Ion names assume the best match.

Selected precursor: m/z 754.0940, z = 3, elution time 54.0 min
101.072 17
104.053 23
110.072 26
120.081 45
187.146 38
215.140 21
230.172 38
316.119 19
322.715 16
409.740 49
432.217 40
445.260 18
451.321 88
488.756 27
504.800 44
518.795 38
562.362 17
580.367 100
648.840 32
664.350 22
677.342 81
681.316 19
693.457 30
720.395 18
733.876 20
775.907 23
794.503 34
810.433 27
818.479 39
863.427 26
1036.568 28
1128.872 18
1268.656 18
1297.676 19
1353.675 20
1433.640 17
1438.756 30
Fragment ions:
y1: 451.32
y2: 580.37
y3: 693.46
y4: 794.50
b4: 818.48
b4²⁺: 409.74
b5²⁺: 445.26
b6: 1036.57
b6²⁺: 518.80
b8²⁺: 648.84
b9: 1353.68
b9²⁺: 677.34
b10²⁺: 733.88
b11-NH3²⁺: 775.91
a2: 562.36
internal LT-CO: 187.15
internal LT: 215.14
imm M: 104.05
imm F: 120.08
Top candidate: [+304.2071]-RELDAFMEGLTLEK[+304.2071]
Probability: 0.99
Elemental formula: C88[13C]14H168N20[15N]4O30S
Explained intensity: 63%
Backbone bonds with an ion: 9 of 13
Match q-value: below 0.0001
Protein: Zinc finger with KRAB and SCAN domains 16 (Zkscan16, A2ALW2)
Residues the ladder does not order: R1-D4, M7-E8

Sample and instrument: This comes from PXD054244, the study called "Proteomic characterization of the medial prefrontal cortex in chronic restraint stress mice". The origin of the sample is Mus musculus. Digestion enzyme: trypsin. Recorded on Orbitrap Fusion Lumos.